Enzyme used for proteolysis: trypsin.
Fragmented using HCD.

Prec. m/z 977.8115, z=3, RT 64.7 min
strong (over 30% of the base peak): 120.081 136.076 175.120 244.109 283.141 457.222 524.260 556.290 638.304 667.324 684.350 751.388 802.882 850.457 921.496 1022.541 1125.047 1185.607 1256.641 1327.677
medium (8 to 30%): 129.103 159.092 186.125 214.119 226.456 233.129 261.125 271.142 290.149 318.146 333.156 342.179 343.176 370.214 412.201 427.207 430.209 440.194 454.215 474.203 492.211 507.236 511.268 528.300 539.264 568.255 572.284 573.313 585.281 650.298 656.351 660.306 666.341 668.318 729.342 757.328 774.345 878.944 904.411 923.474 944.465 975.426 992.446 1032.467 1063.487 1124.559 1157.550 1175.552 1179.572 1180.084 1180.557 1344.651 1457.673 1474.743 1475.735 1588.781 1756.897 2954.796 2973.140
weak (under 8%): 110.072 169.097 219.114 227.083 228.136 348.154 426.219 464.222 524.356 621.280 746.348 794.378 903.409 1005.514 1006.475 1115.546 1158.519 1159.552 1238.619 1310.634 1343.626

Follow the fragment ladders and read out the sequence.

The neutral mass is 2930.413 Da for the 3+ precursor at m/z 977.8115.

y series, C-terminal residue first, counted from water plus a proton (19.018):
y1 175.120: +156.102 = R
y2 290.149: +115.029 = D
y3 427.207: +137.058 = H
y4 524.260: +97.053 = P
y5 638.304: +114.044 = N
y6 751.388: +113.084 = L/I
y7 850.457: +99.069 = V
y8 921.496: +71.039 = A
y9 1022.541: +101.045 = T
y10 1185.607: +163.066 = Y
y11 1256.641: +71.034 = A
y12 1327.677: +71.036 = A
y13 1474.743: +147.066 = F
y14 1588.781: +114.038 = N
Gap between the last y ion and the whole peptide (MH+): 1342.64 = a gap that this step does not resolve

b ladder (N-terminus first), start = proton (1.007):
b2 244.109: +243.102 = a gap that could be D + Q, or E + N, or G + W
b3 343.176: +99.067 = V
b4 457.222: +114.046 = N
b5 556.290: +99.068 = V
b6 684.350: +128.060 = Q
b8 944.465: +260.115 = a gap that could be L/I + M(+15.99), or P + Y
b? 1175.552: +231.087 = a gap that could be C + K, or C + Q
b? 1457.673: +282.121 = a gap that this step does not resolve

Joining the ladders at b 1175.552 and y 1588.781: 168.09 = a gap that could be A + P

The steps fix [gap 243.102]VNVQ[gap 260.115][gap 231.087][gap 168.09]NFAAYTAVLNPHDR, where a mass stands for residues that they leave open. Read L as L or I.

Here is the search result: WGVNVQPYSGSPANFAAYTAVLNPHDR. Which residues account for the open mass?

243.102 Da is WG, whose residues add up to 243.101.
260.115 Da is PY, whose residues add up to 260.116.
231.087 Da is SGS, whose residues add up to 231.086.
168.09 Da is PA, whose residues add up to 168.090.
Whole peptide: calculated 2930.410 Da, measured 2930.413.

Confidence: very strong, 99%
Annotation:
175.120	y(1)
290.149	y(2)
427.207	y(3)
524.260	y(4)
638.304	y(5)
751.388	y(6)
850.457	y(7)
921.496	y(8)
1022.541	y(9)
1185.607	y(10)
1256.641	y(11)
1327.677	y(12)
1474.743	y(13)
1588.781	y(14)
1756.897	y(16)
878.944	y(16)++
1124.559	y(21)++
244.109	b(2)
343.176	b(3)
457.222	b(4)
556.290	b(5)
684.350	b(6)
944.465	b(8)
1175.552	b(11)
1457.673	b(14)
507.236	y(4)-NH3
621.280	y(5)-NH3
1005.514	y(9)-NH3
1115.546	y(21)-H2O++
1179.572	y(22)-H2O++
440.194	b(4)-NH3
539.264	b(5)-NH3
666.341	b(6)-H2O
667.324	b(6)-NH3
1157.550	b(11)-H2O
1158.519	b(11)-NH3
656.351	a(6)
169.097	int PA
186.125	int VN-CO
214.119	int VN
219.114	int FA
228.136	int VQ
233.129	int PY-CO
261.125	int PY
271.142	int GVN
283.141	int PAN
333.156	int ANF
342.179	int NVQ
348.154	int PYS
430.209	int PANF
492.211	int PYSGS
572.284	int PANFAA
110.072	immonium H
120.081	immonium F
136.076	immonium Y
159.092	immonium W
1180.084	y(22)-H2O++ isotope
1475.735	y(13) isotope